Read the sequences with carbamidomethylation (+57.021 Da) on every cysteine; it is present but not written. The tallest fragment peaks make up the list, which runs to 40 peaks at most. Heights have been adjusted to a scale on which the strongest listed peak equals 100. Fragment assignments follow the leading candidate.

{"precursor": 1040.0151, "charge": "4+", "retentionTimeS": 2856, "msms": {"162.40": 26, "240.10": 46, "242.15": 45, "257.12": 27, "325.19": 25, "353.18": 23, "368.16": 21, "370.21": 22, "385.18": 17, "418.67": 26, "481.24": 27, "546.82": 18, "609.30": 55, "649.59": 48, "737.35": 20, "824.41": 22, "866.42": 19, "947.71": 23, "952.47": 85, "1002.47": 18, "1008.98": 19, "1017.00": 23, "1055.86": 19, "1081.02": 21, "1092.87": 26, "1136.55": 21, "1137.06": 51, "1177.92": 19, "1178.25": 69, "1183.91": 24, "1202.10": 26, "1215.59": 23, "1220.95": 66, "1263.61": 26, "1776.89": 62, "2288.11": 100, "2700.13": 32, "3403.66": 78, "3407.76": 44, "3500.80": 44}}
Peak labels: y6 (824.41), y7 +Q (952.47), y14 (1776.89), y16(2+) +QQ (1017.00), y17(2+) +Q (1081.02), b2 +[-17.0265]-QQ (240.10), b3 +I (353.18), b4 +Q (481.24), b5 +Q (609.30), b6 +Q (737.35), y18-NH3(2+) (1136.55), y27-NH3 (3403.66), a3 (325.19), internal QIQ (370.21), internal QQQ (385.18)
Top hit: [-17.0265]-QQIQQQQQLQHQQQIQQQQAQQQQQIQQQQQHR (highly likely)
Monoisotopic mass: 4156.0408 Da | Precursor mass error: -2.3 ppm | Share of listed intensity explained: 39% | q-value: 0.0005 | From protein: Delphilin (grid2ipa, A0A6P6KII4) | Location: 1314-1346 | Residues whose order the peaks leave open: Q1-Q2, Q7-Q16, A20-I26, Q28-R33

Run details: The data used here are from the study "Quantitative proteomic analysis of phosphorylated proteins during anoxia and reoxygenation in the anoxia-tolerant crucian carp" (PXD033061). Organism: Carassius carassius. The sample was digested using trypsin. What were the spectra measured on? Q Exactive.